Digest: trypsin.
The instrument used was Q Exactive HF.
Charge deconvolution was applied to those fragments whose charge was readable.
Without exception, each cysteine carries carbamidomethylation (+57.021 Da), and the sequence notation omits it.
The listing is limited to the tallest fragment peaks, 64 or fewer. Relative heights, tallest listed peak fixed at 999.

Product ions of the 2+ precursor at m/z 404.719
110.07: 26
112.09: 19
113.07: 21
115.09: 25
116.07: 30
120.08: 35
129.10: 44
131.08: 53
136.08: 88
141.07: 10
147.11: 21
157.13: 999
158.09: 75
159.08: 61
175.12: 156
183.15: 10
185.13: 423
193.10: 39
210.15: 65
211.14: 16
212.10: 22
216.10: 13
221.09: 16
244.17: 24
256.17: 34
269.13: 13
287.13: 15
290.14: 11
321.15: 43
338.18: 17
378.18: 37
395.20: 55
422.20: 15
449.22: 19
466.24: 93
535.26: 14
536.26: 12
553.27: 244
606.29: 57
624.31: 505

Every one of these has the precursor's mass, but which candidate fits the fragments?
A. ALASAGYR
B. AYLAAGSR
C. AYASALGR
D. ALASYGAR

A, namely ALASAGYR.

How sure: very strong, 99%
Assignments: 175.12 y1 +R, 338.18 y2 +Y, 395.20 y3 +G, 466.24 y4 +A, 553.27 y5 +S, 624.31 y6 +A, 185.13 b2 +AL, 256.17 b3 +A, 158.09 y1-NH3, 321.15 y2-NH3, 378.18 y3-NH3, 449.22 y4-NH3, 535.26 y5-H2O, 606.29 y6-H2O, 157.13 a2, 131.08 internal AS-CO, 141.07 internal AS-H2O, 159.08 internal AS, 193.10 internal GY-CO, 216.10 internal SAG, 221.09 internal GY, 287.13 internal ASAG, 112.09 immonium R-NH3, 136.08 immonium Y